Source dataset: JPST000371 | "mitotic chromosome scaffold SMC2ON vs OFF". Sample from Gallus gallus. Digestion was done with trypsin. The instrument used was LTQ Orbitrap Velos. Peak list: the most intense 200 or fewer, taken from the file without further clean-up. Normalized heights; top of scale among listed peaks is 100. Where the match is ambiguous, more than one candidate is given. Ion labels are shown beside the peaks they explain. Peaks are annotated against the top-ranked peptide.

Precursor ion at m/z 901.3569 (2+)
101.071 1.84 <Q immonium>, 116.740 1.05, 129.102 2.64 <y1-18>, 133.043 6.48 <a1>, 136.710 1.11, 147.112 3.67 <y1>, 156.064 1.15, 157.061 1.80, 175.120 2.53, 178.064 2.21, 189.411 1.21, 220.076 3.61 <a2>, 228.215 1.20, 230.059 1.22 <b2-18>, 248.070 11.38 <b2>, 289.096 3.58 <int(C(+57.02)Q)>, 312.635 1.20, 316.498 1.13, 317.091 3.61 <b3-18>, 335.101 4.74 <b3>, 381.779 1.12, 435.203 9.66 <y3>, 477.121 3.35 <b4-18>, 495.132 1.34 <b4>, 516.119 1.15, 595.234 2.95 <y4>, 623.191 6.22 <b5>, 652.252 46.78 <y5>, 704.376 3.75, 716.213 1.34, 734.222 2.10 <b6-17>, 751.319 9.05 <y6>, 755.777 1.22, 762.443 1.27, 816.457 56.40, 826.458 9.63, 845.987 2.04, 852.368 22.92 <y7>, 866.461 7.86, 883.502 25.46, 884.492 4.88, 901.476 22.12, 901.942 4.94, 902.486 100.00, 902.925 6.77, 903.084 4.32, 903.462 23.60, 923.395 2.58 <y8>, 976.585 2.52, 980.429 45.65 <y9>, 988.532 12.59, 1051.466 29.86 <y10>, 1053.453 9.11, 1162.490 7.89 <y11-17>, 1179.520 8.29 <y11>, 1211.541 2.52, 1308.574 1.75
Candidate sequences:
* C(+57.02)SSC(+57.02)QQAGATVGC(+57.02)C(+57.02)QK	confident
Modifications: carbamidomethylation on C1, carbamidomethylation on C4, carbamidomethylation on C13 and carbamidomethylation on C14
Formula: C66H112N24O27S4
Matched intensity: 43%
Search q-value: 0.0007
From protein: Retinoic acid induced 1 (RAI1, A0A8V0Z1R8)
Position in protein: 1843-1858
Protein's organism: Gallus gallus
Precursor neutral mass: 1800.699 Da
Residues the ladder does not order: C1-S2, C14-Q15